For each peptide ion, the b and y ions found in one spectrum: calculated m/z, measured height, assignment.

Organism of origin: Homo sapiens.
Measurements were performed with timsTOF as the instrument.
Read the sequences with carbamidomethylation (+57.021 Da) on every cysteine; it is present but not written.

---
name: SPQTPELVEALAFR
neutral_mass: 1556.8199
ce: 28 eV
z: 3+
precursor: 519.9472
peaks:
  322.187: 18  # y2
  393.224: 97  # y3
  506.309: 69  # y4
  511.251: 56  # b5
  577.346: 100  # y5
  640.294: 30  # b6
  706.388: 57  # y6
  753.378: 39  # b7
  805.457: 43  # y7
  852.446: 30  # b8
  981.489: 34  # b9

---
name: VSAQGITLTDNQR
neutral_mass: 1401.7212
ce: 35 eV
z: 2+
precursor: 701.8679
peaks:
  386.203: 55  # b4
  417.220: 71  # y3
  443.225: 42  # b5
  532.247: 54  # y4
  556.309: 83  # b6
  633.295: 77  # y5
  657.357: 45  # b7
  746.379: 67  # y6
  847.427: 100  # y7
  871.488: 59  # b9
  960.511: 78  # y8
  1017.532: 55  # y9
  1145.591: 41  # y10

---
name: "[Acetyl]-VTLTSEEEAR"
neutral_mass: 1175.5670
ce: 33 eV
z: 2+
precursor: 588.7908
peaks:
  243.134: 20  # b2
  375.199: 29  # y3
  457.266: 27  # b4
  504.241: 46  # y4
  544.298: 13  # b5
  633.284: 41  # y5
  720.316: 77  # y6
  821.364: 27  # y7
  931.425: 14  # b8
  934.448: 100  # y8
  1035.495: 23  # y9

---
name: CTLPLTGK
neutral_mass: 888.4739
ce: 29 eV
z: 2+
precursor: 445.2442
peaks:
  204.134: 21  # y2
  262.086: 27  # b2
  305.182: 60  # y3
  375.170: 21  # b3
  418.266: 19  # y4
  472.222: 19  # b4
  515.319: 100  # y5
  628.403: 63  # y6
  686.354: 16  # b6
  729.451: 23  # y7
  743.376: 24  # b7

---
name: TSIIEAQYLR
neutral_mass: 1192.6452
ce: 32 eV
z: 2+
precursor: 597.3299
peaks:
  288.203: 15  # y2
  302.171: 35  # b3
  415.255: 25  # b4
  451.266: 18  # y3
  544.298: 19  # b5
  579.325: 20  # y4
  615.335: 14  # b6
  650.362: 88  # y5
  743.393: 17  # b7
  779.405: 100  # y6
  892.489: 97  # y7
  1005.573: 26  # y8
  1019.541: 29  # b9
  1092.605: 13  # y9

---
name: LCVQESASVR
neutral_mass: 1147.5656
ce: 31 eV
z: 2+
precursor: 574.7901
peaks:
  274.122: 100  # b2
  274.187: 31  # y2
  361.219: 24  # y3
  373.190: 56  # b3
  432.257: 49  # y4
  501.249: 22  # b4
  519.289: 57  # y5
  648.331: 52  # y6
  776.390: 75  # y7
  788.361: 88  # b7
  875.393: 38  # b8
  875.458: 77  # y8
  974.461: 48  # b9
  1035.489: 44  # y9

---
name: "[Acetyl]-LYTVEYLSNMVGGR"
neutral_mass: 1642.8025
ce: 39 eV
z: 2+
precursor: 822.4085
peaks:
  289.162: 49  # y3
  319.165: 68  # b2
  388.230: 40  # y4
  420.213: 23  # b3
  519.271: 22  # y5
  519.281: 63  # b4
  633.314: 57  # y6
  648.324: 100  # b5
  720.346: 50  # y7
  811.387: 27  # b6
  833.430: 45  # y8
  924.471: 63  # b7
  996.493: 58  # y9
  1011.503: 27  # b8
  1125.536: 25  # y10
  1125.546: 32  # b9
  1224.604: 32  # y11
  1256.587: 54  # b10
  1325.652: 25  # y12
  1355.655: 12  # b11
  1488.715: 13  # y13

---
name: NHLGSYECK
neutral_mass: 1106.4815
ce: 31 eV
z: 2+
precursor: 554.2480
peaks:
  252.109: 19  # b2
  307.143: 18  # y2
  365.193: 23  # b3
  422.215: 11  # b4
  436.186: 16  # y3
  509.247: 17  # b5
  599.249: 48  # y4
  672.310: 26  # b6
  686.281: 13  # y5
  743.303: 100  # y6
  801.353: 36  # b7
  856.387: 43  # y7
  961.383: 6  # b8
  993.446: 12  # y8

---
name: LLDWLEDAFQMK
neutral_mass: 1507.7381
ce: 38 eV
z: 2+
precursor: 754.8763
peaks:
  227.175: 21  # b2
  278.153: 41  # y2
  342.202: 100  # b3
  406.212: 27  # y3
  528.282: 31  # b4
  553.280: 29  # y4
  624.317: 36  # y5
  641.366: 47  # b5
  739.344: 35  # y6
  770.408: 25  # b6
  868.387: 47  # y7
  885.435: 17  # b7
  981.471: 42  # y8
  1103.541: 19  # b9
  1167.550: 26  # y9
  1231.599: 11  # b10
  1282.577: 47  # y10
  1362.640: 28  # b11
  1395.661: 13  # y11

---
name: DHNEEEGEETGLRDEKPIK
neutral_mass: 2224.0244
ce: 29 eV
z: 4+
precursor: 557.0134
peaks:
  253.093: 30  # b2
  357.250: 26  # y3
  367.136: 17  # b3
  377.636: 32  # b6(2+)
  470.668: 57  # b8(2+)
  485.345: 32  # y4
  496.179: 52  # b4
  499.803: 39  # y8(2+)
  528.314: 38  # y9(2+)
  578.838: 70  # y10(2+)
  614.387: 73  # y5
  625.221: 100  # b5
  643.359: 83  # y11(2+)
  707.880: 78  # y12(2+)
  736.391: 46  # y13(2+)
  754.264: 44  # b6
  800.912: 42  # y14(2+)
  811.285: 19  # b7
  940.328: 14  # b8
  1069.370: 17  # b9